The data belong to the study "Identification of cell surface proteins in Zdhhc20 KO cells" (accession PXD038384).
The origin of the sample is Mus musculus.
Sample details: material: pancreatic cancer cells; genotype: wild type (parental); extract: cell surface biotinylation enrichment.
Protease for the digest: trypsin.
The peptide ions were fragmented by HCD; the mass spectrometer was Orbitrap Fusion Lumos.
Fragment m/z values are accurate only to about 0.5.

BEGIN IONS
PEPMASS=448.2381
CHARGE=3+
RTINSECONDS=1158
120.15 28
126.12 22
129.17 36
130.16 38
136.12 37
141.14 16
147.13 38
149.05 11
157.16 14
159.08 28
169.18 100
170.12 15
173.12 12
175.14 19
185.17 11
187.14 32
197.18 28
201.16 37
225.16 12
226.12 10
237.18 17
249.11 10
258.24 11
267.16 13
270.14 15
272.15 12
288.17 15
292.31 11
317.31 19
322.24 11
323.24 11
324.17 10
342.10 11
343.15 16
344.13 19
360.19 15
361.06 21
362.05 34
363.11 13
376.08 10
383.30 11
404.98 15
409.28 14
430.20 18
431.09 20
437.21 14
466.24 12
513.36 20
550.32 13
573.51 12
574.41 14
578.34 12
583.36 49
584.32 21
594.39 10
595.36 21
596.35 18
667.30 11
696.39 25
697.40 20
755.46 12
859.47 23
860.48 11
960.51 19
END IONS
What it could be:
  PVGETYIHEGLK (prob. 99%)
PTMs: none | Elemental formula: C61H95N15O19 | Calculated mass: 1341.6929 Da | Precursor mass error: -0.3 ppm | Share of listed intensity explained: 39% | Cleavages seen: 7 of 11 | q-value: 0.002 | Protein: Anthrax toxin receptor 2 (Antxr2, Q6DFX2) | Order not shown by the fragments: P1-V2, G3-E4, H8-E9, G10-L11
Fragment ions:
129.17	y1-H2O
136.12	imm. Y
147.13	y1
159.08	y3++
169.18	a2
197.18	b2
292.31	y5++
317.31	y3
383.30	b4
430.20	y7++
466.24	b5-H2O
583.36	y5
584.32	y5 isotope
696.39	y6
859.47	y7
860.48	y7 isotope
960.51	y8